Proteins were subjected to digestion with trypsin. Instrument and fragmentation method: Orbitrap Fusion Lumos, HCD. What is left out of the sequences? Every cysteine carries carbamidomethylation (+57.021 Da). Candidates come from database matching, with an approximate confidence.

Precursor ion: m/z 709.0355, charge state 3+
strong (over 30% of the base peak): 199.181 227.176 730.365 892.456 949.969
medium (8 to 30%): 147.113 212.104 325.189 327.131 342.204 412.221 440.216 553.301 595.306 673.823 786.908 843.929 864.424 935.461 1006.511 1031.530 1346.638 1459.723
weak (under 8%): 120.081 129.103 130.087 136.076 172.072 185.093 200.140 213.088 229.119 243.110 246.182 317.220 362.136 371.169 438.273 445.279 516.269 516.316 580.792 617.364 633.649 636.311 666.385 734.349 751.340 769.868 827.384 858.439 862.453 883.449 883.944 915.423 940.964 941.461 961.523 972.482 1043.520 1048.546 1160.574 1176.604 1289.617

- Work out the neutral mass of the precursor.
  2124.085 Da, i.e. (m/z − 1.00728) × 3.

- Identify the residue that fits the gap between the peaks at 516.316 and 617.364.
  Spacing 101.048 -> threonine (T), residue mass 101.048.

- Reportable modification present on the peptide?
  No reportable modification.

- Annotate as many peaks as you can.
  147.113 = y1; 246.182 = y2; 317.220 = y3; 445.279 = y4; 516.316 = y5; 617.364 = y6; 1031.530 = y9; 516.269 = y9++; 1160.574 = y10; 580.792 = y10++; 1289.617 = y11; 1346.638 = y12; 673.823 = y12++; 1459.723 = y13; 730.365 = y13++; 786.908 = y14++; 843.929 = y15++; 892.456 = y16++; 595.306 = y16+++; 949.969 = y17++; 633.649 = y17+++; 1006.511 = y18++; 227.176 = b2; 342.204 = b3; 553.301 = b5; 666.385 = b6; 129.103 = y1-H2O; 130.087 = y1-NH3; 636.311 = y11-H2O++; 883.449 = y16-H2O++; 883.944 = y16-NH3++; 940.964 = y17-H2O++; 941.461 = y17-NH3++; 199.181 = a2; 185.093 = int(DP-CO); 212.104 = int(PN); 213.088 = int(DP); 229.119 = int(LD); 325.189 = int(PNI); 327.131 = int(DPN); 438.273 = int(PNII); 440.216 = int(LDPN); 136.076 = Y immonium

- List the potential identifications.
  1) ILDPNIIGEEHYNTAQAVK, 99%